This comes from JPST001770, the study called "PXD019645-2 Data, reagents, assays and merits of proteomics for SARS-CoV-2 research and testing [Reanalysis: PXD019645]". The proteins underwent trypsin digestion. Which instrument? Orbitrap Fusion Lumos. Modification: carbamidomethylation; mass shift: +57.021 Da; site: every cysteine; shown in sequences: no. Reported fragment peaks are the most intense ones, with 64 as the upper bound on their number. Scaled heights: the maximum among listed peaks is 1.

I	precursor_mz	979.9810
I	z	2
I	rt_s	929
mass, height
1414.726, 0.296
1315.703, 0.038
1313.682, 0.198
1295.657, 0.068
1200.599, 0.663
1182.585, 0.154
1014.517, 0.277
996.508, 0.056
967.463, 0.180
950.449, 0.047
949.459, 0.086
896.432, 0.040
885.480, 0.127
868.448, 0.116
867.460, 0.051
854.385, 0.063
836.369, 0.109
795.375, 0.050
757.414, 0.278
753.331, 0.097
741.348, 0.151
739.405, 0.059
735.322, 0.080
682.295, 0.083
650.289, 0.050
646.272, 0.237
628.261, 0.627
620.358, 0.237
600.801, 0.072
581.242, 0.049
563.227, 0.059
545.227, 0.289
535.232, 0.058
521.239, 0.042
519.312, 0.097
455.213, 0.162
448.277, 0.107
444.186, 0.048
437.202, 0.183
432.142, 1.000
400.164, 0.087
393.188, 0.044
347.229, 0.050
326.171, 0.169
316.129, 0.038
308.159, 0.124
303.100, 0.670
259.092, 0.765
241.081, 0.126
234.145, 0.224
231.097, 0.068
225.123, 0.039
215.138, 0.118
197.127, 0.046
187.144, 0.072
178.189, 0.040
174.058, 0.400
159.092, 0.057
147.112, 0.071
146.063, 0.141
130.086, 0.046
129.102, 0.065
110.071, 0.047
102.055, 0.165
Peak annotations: y1 (147.112); y2 (234.145); y3 (347.229); y4 (448.277); y5 (519.312); y6 (620.358); y7 (757.414); y8 (885.480); y9 (1014.517); y10 (1200.599); y10^2+ (600.801); y11 (1313.682); y12 (1414.726); b1 (174.058); b2 (303.100); b3 (432.142); b4 (545.227); b5 (646.272); y1-H2O (129.102); y1-NH3 (130.086); y7-H2O (739.405); y8-H2O (867.460); y8-NH3 (868.448); y9-H2O (996.508); y10-H2O (1182.585); b5-H2O (628.261); b6-H2O (741.348); a1 (146.063); internal LT-CO (187.144); internal LT-H2O (197.127); internal LT (215.138); internal EE-CO (231.097); internal EE-H2O (241.081); internal EE (259.092); internal WE (316.129); internal WEQ (444.186); internal WEQH (581.242); E immonium (102.055); H immonium (110.071); W immonium (159.092)
Likeliest peptide: [Acetyl]-MEELTIWEQHTATLSK
Conf.: 99%
Modified residues: acetylation on the N-terminus | Molecular formula: C86H135N21O29S | Monoisotopic mass: 1957.9455 Da | Matched intensity: 81% | Backbone bonds with an ion: 15 of 15 | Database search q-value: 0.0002 | Stretches of unproven order: none